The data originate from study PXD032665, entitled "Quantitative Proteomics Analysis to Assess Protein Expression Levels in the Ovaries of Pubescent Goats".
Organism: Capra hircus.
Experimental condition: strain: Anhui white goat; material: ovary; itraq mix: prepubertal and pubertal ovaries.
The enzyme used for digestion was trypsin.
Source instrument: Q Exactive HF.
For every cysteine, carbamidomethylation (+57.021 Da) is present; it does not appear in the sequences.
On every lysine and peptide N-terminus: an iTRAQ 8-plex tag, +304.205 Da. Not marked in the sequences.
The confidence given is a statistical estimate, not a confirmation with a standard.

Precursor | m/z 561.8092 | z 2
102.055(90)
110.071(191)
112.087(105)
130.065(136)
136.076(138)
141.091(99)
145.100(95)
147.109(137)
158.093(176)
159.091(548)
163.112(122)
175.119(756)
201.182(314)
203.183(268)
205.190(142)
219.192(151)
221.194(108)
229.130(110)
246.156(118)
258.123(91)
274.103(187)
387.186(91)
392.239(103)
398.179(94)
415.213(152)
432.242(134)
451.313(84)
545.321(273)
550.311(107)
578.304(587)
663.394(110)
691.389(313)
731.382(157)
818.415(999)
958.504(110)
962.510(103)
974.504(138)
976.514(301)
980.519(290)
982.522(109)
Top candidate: SGEIWAR
Chance of being right: 0.99
Error: -8.7 ppm | Protein match: Cleavage stimulation factor subunit 3 (CSTF3, A0A452EVF7) | Position in protein: 456-462 | Precursor neutral mass: 1121.604 Da | Order not shown by the fragments: G2-E3
Assignments:
102.055: E immonium
112.087: R-NH3 immonium
158.093: y1-NH3+
159.091: W immonium
175.119: y1+
229.130: y2-NH3+
246.156: y2+
258.123: WA internal
392.239: b1+
415.213: y3-NH3+
432.242: y3+
545.321: y4+
550.311: a3+
578.304: b3+
663.394: a4+
691.389: b4+
731.382: y6+